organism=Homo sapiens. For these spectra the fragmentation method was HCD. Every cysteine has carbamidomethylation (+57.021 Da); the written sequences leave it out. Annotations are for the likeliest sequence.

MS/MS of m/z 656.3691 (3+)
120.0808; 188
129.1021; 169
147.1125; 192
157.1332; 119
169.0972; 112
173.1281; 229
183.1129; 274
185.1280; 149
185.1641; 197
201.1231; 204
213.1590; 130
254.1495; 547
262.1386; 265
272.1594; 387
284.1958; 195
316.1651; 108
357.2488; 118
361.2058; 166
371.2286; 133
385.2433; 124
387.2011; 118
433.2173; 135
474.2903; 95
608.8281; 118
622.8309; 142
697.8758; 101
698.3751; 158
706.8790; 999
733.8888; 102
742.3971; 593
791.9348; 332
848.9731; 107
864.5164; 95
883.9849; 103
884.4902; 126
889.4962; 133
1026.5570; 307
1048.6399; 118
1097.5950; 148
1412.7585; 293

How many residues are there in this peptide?
It contains 19 residues.

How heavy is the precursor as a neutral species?
It comes to 1966.085 Da, via (m/z − 1.00728) × 3.

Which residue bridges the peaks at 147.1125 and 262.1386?
The residue mass of aspartate (D) is 115.0269, which matches the gap of 115.0261.

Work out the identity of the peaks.
147.1125: y1, 262.1386: y2, 361.2058: y3, 474.2903: y4, 889.4962: y8, 1026.5570: y9, 1097.5950: y10, 622.8309: y11²⁺, 1412.7585: y13, 706.8790: y13²⁺, 742.3971: y14²⁺, 791.9348: y15²⁺, 883.9849: y17²⁺, 201.1231: b2, 272.1594: b3, 385.2433: b4, 697.8758: b14²⁺, 129.1021: y1-H2O, 733.8888: y14-NH3²⁺, 183.1129: b2-H2O, 254.1495: b3-H2O, 173.1281: a2, 357.2488: a4, 157.1332: AL-CO internal, 169.0972: AP internal, 185.1280: AL internal, 185.1641: LV-CO internal, 213.1590: LV internal, 284.1958: ALV internal, 316.1651: PAF internal, 371.2286: SALV internal, 387.2011: APAF internal, 120.0808: immonium F, 698.3751: b14²⁺ 13C, 884.4902: y17²⁺ 13C

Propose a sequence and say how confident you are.
LSALVAPAFAHTSQVLVDK (99%)

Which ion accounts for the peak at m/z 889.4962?
The ion at m/z 889.4962 is y8, corresponding to the last 8 residues (TSQVLVDK), charge 1+.

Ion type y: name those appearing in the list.
y1, y2, y3, y4, y8, y9, y10, y11, y13, y14, y15 and y17.